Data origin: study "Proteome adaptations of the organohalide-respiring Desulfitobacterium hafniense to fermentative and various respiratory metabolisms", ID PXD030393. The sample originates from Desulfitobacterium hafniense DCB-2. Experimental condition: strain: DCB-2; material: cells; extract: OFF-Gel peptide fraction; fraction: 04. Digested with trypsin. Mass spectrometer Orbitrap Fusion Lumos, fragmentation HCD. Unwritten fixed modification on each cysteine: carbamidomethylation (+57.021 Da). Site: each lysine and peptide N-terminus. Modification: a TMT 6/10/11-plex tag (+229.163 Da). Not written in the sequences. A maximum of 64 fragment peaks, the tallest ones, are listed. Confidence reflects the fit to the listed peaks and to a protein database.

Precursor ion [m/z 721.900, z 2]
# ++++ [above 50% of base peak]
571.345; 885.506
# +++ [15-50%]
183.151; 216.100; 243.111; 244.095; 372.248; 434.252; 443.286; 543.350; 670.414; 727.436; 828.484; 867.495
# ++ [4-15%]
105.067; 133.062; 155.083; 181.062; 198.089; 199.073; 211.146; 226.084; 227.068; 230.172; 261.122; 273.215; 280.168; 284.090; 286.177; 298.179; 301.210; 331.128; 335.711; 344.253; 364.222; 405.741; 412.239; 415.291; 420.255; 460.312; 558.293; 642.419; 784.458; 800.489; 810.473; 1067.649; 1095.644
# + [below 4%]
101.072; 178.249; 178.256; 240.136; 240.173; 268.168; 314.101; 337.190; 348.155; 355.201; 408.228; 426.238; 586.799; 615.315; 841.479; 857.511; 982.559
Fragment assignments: 133.06 is y1 +N | 261.12 is y2 +Q | 348.16 is y3 +S | 558.29 is y5 +PL | 615.32 is y6 +G | 301.21 is b1 +A | 372.25 is b2 +A | 443.29 is b3 +A | 571.35 is b4 +Q | 670.41 is b5 +V | 727.44 is b6 +G | 828.48 is b7 +T | 885.51 is b8 +G | 982.56 is b9 +P | 1095.64 is b10 +L | 243.11 is y2-H2O | 244.10 is y2-NH3 | 331.13 is y3-NH3 | 810.47 is b7-H2O | 867.50 is b8-H2O | 273.22 is a1 | 344.25 is a2 | 415.29 is a3 | 543.35 is a4 | 642.42 is a5 | 800.49 is a7 | 857.51 is a8 | 1067.65 is a10 | 155.08 is internal-GP | 183.15 is internal-PL-CO | 198.09 is internal-SQ-H2O | 211.15 is internal-PL | 216.10 is internal-SQ | 268.17 is internal-GPL | 280.17 is internal-PLS-H2O | 298.18 is internal-PLS | 355.20 is internal-GPLS | 426.24 is internal-PLSQ | 101.07 is immonium Q | 230.17 is intact tag
Sequence: AAAQVGTGPLSQN (prob. 0.99)
Mods: only the fixed ones; Molecular formula: C58[13C]4H104N17[15N]O21; Bond coverage: 12 of 12; From protein: Ribonuclease PH (rph, B8FVJ2); Protein positions: 235-247; Neutral mass: 1441.785 Da; Order taken from the database: none